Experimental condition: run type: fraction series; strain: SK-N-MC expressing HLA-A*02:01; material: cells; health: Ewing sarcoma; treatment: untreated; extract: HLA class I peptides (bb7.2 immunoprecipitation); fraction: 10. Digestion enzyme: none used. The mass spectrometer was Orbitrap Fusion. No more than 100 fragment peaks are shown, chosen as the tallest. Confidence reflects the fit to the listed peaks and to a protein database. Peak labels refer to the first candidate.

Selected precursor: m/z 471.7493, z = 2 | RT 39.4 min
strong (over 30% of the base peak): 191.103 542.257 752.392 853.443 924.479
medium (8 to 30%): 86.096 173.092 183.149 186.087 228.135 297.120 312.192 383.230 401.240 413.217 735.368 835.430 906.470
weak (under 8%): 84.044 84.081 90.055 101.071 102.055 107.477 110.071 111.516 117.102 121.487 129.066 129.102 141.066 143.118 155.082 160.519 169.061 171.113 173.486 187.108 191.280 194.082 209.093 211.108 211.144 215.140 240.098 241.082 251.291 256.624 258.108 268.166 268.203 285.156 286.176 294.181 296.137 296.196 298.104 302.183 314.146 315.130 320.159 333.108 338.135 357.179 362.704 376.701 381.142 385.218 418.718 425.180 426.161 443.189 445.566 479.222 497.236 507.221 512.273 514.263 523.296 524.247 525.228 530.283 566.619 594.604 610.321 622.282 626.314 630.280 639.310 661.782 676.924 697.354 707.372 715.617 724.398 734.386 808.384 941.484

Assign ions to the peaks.
90.055: y1 +A; 191.103: y2 +T; 401.240: y4 +PL; 530.283: y5 +E; 228.135: b2 +VQ; 285.156: b3 +G; 413.217: b4 +Q; 542.257: b5 +E; 639.310: b6 +P; 752.392: b7 +L; 853.443: b8 +T; 173.092: y2-H2O; 286.176: y3-H2O; 383.230: y4-H2O; 512.273: y5-H2O; 697.354: y7-H2O; 211.108: b2-NH3; 524.247: b5-H2O; 525.228: b5-NH3; 622.282: b6-NH3; 734.386: b7-H2O; 735.368: b7-NH3; 835.430: b8-H2O; 385.218: a4; 514.263: a5; 724.398: a7; 183.149: internal-PL-CO; 186.087: internal-QG; 211.144: internal-PL; 215.140: internal-LT; 240.098: internal-QE-H2O; 258.108: internal-QE; 294.181: internal-PLT-H2O; 297.120: internal-GQE-H2O; 312.192: internal-PLT; 314.146: internal-QGQ; 315.130: internal-GQE; 443.189: internal-QGQE; 84.044: imm(E-H2O); 86.096: imm(L/I); 101.071: imm(Q); 102.055: imm(E)

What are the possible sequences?
VQGQEPLTA
Match probability: 99%

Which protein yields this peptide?
Polyadenylate-binding protein 1 (PABPC1, P11940), residues 539 to 547 (shared; other genes: 1).

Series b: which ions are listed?
b2, b3, b4, b5, b6, b7 and b8.

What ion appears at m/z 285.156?
What appears at m/z 285.156 is b3, namely the first 3 residues (VQG), charge 1+.